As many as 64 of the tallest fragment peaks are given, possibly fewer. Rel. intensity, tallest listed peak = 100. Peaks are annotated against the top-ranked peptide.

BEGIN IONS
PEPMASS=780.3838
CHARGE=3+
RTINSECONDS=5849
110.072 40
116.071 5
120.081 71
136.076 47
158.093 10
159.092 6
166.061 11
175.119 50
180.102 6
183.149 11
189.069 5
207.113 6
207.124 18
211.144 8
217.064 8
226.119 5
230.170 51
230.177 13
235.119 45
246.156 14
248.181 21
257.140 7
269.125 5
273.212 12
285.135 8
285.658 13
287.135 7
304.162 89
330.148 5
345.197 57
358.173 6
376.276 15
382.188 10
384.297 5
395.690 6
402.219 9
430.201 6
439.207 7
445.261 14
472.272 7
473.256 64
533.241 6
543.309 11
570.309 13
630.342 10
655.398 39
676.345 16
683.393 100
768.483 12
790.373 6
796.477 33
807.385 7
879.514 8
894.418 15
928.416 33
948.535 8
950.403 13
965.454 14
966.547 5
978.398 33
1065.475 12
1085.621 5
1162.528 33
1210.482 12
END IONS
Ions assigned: 175.119 y1 +R | 304.162 y2 +E | 928.416 y7 | 1065.475 y8 +H | 533.241 y8^2+ | 1162.528 y9 +P | 345.197 b1 +(tmt)-N(deam) | 402.219 b2 +G | 473.256 b3 +A | 570.309 b4 +P | 683.393 b5 +I | 796.477 b6 +I | 158.093 y1-NH3 | 287.135 y2-NH3 | 879.514 b7-CH4SO | 966.547 b8-CH4SO | 445.261 a3 | 655.398 a5 | 768.483 a6 | 183.149 int PI-CO | 207.124 int PH-CO | 211.144 int PI | 226.119 int GAP | 235.119 int PH | 257.140 int HF-CO | 285.135 int HF | 382.188 int FPH | 110.072 immonium H | 120.081 immonium F | 136.076 immonium Y | 230.170 whole tag
Top candidate: (tmt)-N(deam)GAPIIM(ox)SFPHFYQADER
Assignment confidence: secure
PTMs: a TMT 6/10/11-plex tag on the N-terminus, deamidation on N1 and oxidation on M7
Formula: C103[13C]4H156N25[15N]O31S
Share of listed intensity explained: 74%
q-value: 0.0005
Protein's organism: Homo sapiens

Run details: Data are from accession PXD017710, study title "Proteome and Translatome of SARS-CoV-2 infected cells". Species sampled: Homo sapiens. Conditions of this sample: run type: fraction series; material: cells; fraction: 5. enzyme=trypsin. Run on Q Exactive HF, fragmented with HCD.